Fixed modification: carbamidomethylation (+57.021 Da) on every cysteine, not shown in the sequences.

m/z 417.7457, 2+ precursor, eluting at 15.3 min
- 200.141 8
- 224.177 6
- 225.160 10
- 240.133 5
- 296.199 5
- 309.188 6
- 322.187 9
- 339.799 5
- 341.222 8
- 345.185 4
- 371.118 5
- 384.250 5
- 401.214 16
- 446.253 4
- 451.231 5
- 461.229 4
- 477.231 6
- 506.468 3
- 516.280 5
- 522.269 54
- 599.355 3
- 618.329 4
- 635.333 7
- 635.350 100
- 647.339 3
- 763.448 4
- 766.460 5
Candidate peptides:
  AKLAEFR (0.99)
PTMs: none
Calculated mass: 833.4759 Da
Mass error: +1.1 ppm
Cleavages seen: 5 of 6
Ions assigned: 200.141 b2; 296.199 b3-NH3; 322.187 y2; 451.231 y3; 522.269 y4; 618.329 y5-NH3; 635.350 y5; 763.448 y6

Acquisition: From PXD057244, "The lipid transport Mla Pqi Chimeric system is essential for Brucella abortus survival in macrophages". The sample originates from Brucella abortus. The sample: material: cell lysate; extract: Strep-tag affinity pull-down of MpcA (MagStrep XT beads). Digestion was done with trypsin. Acquired on timsTOF Pro.